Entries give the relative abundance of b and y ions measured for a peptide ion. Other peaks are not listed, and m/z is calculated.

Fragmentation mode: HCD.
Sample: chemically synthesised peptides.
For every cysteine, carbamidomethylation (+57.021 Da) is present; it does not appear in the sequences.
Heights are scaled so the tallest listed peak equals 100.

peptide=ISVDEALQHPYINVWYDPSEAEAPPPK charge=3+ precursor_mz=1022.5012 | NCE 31
147.113 : 2.7 [y1]
171.113 : 0.5 [y3^2+]
201.123 : 2.1 [b2]
244.166 : 0.9 [y2]
341.218 : 3.6 [y3]
415.219 : 2.2 [b4]
438.271 : 13.2 [y4]
509.308 : 1.2 [y5]
511.761 : 5.8 [y10^2+]
615.298 : 1.1 [b6]
627.312 : 1.1 [b11^2+]
683.854 : 1.0 [b12^2+]
709.388 : 1.5 [y7]
728.383 : 0.6 [b7]
740.875 : 4.7 [b13^2+]
790.409 : 5.9 [b14^2+]
838.430 : 1.3 [y8]
883.449 : 1.8 [b15^2+]
925.463 : 1.6 [y9]
993.500 : 2.6 [b9]
1022.515 : 100.0 [y10]
1105.531 : 0.6 [y19^2+]
1137.542 : 5.4 [y11]
1169.561 : 0.2 [y20^2+]
1226.103 : 1.1 [y21^2+]
1253.616 : 0.6 [b11]
1300.606 : 6.3 [y12]
1366.700 : 1.0 [b12]
1476.706 : 0.9 [y26^2+]
1480.743 : 0.2 [b13]
1486.685 : 1.5 [y13]
1579.812 : 2.3 [b14]
1585.753 : 0.2 [y14]
1699.796 : 0.2 [y15]
1765.891 : 0.5 [b15]

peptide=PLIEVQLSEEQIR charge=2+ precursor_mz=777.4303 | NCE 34
175.119 : 25.3 [y1]
211.144 : 100.0 [b2]
288.203 : 5.3 [y2]
324.228 : 25.6 [b3]
416.262 : 9.8 [y3]
453.271 : 47.7 [b4]
545.304 : 10.7 [y4]
552.339 : 11.1 [b5]
674.347 : 11.8 [y5]
680.398 : 7.6 [b6]
761.379 : 54.8 [y6]
793.482 : 3.1 [b7]
874.463 : 50.7 [y7]
1002.521 : 83.0 [y8]
1009.556 : 3.6 [b9]
1101.590 : 70.7 [y9]
1230.632 : 76.8 [y10]
1343.717 : 61.1 [y11]
1456.801 : 12.6 [y12]

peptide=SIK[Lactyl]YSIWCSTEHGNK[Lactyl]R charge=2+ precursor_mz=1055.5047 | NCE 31
175.119 : 53.7 [y1]
201.123 : 1.4 [b2]
375.235 : 3.1 [y2]
401.239 : 100.0 [b3]
489.278 : 13.3 [y3]
500.744 : 2.7 [y8^2+]
546.299 : 57.8 [y4]
555.768 : 2.3 [b8^2+]
564.303 : 17.9 [b4]
651.335 : 29.0 [b5]
683.358 : 54.5 [y5]
764.419 : 7.5 [b6]
782.859 : 2.5 [b12^2+]
812.401 : 19.9 [y6]
913.449 : 1.5 [y7]
950.498 : 6.2 [b7]
1000.481 : 17.4 [y8]

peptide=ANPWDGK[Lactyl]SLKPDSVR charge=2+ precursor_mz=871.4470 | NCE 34
175.119 : 14.5 [y1]
186.087 : 18.0 [b2]
274.187 : 3.0 [y2]
283.140 : 8.9 [b3]
361.219 : 30.0 [y3]
573.299 : 71.2 [y5]
579.828 : 15.4 [y10^2+]
637.341 : 8.5 [y11^2+]
641.268 : 2.0 [b6]
701.394 : 20.6 [y6]
730.381 : 11.9 [y12^2+]
778.907 : 100.0 [y13^2+]
814.478 : 13.3 [y7]
835.928 : 3.7 [y14^2+]
841.384 : 37.1 [b7]
901.510 : 46.1 [y8]
1101.626 : 8.8 [y9]
1158.648 : 48.0 [y10]
1273.675 : 53.0 [y11]
1381.675 : 2.2 [b12]
1459.754 : 15.3 [y12]
1556.807 : 11.2 [y13]

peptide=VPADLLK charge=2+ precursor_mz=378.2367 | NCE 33
147.113 : 72.0 [y1]
197.128 : 10.8 [b2]
260.197 : 100.0 [y2]
268.166 : 4.5 [b3]
328.703 : 1.2 [y6^2+]
373.281 : 1.0 [y3]
383.193 : 18.3 [b4]
488.308 : 33.0 [y4]
496.277 : 0.7 [b5]
559.345 : 2.0 [y5]
656.398 : 0.9 [y6]

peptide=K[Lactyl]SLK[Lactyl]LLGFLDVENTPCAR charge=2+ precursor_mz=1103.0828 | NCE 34
175.119 : 49.9 [y1]
288.155 : 34.8 [b2]
401.239 : 100.0 [b3]
601.356 : 34.8 [b4]
714.440 : 18.2 [b5]
1378.642 : 38.8 [y12]

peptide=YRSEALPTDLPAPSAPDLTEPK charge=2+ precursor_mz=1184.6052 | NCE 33
147.113 : 12.6 [y1]
244.166 : 85.8 [y2]
320.172 : 2.7 [b2]
373.208 : 4.4 [y3]
407.204 : 1.2 [b3]
474.256 : 8.9 [y4]
536.246 : 6.4 [b4]
587.340 : 15.9 [y5]
607.283 : 8.0 [b5]
622.320 : 1.6 [b11^2+]
702.367 : 1.8 [y6]
720.367 : 27.4 [b6]
799.420 : 22.5 [y7]
817.420 : 1.7 [b7]
870.457 : 5.9 [y8]
918.468 : 3.2 [b8]
957.489 : 1.5 [y9]
1033.495 : 100.0 [b9]
1054.542 : 29.0 [y10]
1125.579 : 4.5 [y11]
1146.579 : 35.1 [b10]
1222.631 : 20.2 [y12]
1243.632 : 2.9 [b11]
1314.669 : 35.0 [b12]
1335.715 : 19.7 [y13]
1411.722 : 1.8 [b13]
1498.754 : 4.5 [b14]
1551.790 : 1.4 [y15]
1569.791 : 21.6 [b15]
1648.843 : 7.1 [y16]
1781.870 : 14.9 [b17]
1894.954 : 3.1 [b18]
1996.002 : 2.6 [b19]

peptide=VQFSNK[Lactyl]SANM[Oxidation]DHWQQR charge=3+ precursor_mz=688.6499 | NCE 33
175.119 : 37.2 [y1]
228.134 : 100.0 [b2]
303.178 : 19.8 [y2]
309.161 : 1.8 [y4^2+]
375.203 : 9.4 [b3]
377.691 : 6.7 [y5^2+]
431.236 : 40.7 [y3]
508.722 : 3.4 [y7^2+]
565.743 : 8.7 [y8^2+]
601.262 : 17.2 [y9^2+]
617.315 : 47.0 [y4]
644.778 : 30.8 [y10^2+]
744.836 : 18.7 [y11^2+]
754.374 : 51.6 [y5]
801.858 : 12.7 [y12^2+]
845.374 : 18.5 [y13^2+]
869.401 : 23.3 [y6]
918.908 : 27.1 [y14^2+]
1016.437 : 6.7 [y7]
1048.506 : 14.9 [b9]
1130.480 : 12.1 [y8]
1201.517 : 13.7 [y9]
1288.549 : 24.2 [y10]
1488.665 : 3.0 [y11]

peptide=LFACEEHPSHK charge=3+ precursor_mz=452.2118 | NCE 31
147.113 : 89.9 [y1]
261.160 : 37.0 [b2]
303.161 : 28.0 [y5^2+]
332.197 : 32.5 [b3]
367.683 : 2.5 [y6^2+]
371.204 : 19.6 [y3]
468.257 : 65.5 [y4]
492.228 : 4.0 [b4]
512.219 : 42.8 [y8^2+]
547.738 : 100.0 [y9^2+]
605.315 : 24.2 [y5]
621.270 : 26.0 [b5]
621.272 : 26.0 [y10^2+]
734.358 : 14.6 [y6]
863.401 : 57.3 [y7]
1023.431 : 17.7 [y8]
1094.468 : 6.4 [y9]

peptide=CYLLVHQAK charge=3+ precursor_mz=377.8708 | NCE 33
147.113 : 94.8 [y1]
218.150 : 65.6 [y2]
242.137 : 35.9 [y4^2+]
291.672 : 27.8 [y5^2+]
324.101 : 34.9 [b2]
346.208 : 49.2 [y3]
348.214 : 16.1 [y6^2+]
437.185 : 36.2 [b3]
483.267 : 100.0 [y4]
582.336 : 67.1 [y5]
695.420 : 43.7 [y6]

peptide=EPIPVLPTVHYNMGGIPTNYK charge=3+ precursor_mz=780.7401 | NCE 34
147.113 : 16.7 [y1]
227.103 : 22.8 [b2]
310.176 : 17.1 [y2]
311.663 : 2.3 [y5^2+]
340.187 : 5.3 [b3]
424.219 : 12.2 [y3]
425.227 : 2.6 [y8^2+]
437.239 : 3.1 [b4]
525.267 : 7.7 [y4]
622.320 : 100.0 [y5]
697.830 : 12.4 [y12^2+]
747.364 : 3.5 [y13^2+]
792.425 : 2.8 [y7]
797.888 : 3.1 [y14^2+]
846.414 : 54.4 [y15^2+]
849.446 : 19.5 [y8]
902.956 : 15.4 [y16^2+]
980.487 : 8.4 [y9]
1001.017 : 18.8 [y18^2+]
1094.530 : 22.0 [y10]
1257.593 : 23.5 [y11]
1394.652 : 22.4 [y12]
1691.821 : 13.3 [y15]

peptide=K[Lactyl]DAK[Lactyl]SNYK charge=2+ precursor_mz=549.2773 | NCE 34
147.113 : 49.0 [y1]
310.176 : 22.8 [y2]
316.150 : 41.8 [b2]
387.187 : 61.6 [b3]
424.219 : 19.2 [y3]
476.225 : 3.7 [b7^2+]
511.251 : 59.8 [y4]
587.304 : 10.0 [b4]
674.336 : 5.3 [b5]
711.367 : 35.7 [y5]
782.404 : 93.5 [y6]
788.378 : 3.6 [b6]
897.431 : 100.0 [y7]

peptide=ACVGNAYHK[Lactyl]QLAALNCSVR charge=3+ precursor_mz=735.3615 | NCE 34
175.119 : 100.0 [y1]
274.187 : 18.4 [y2]
361.219 : 17.6 [y3]
388.165 : 12.3 [b4]
937.471 : 19.6 [y16^2+]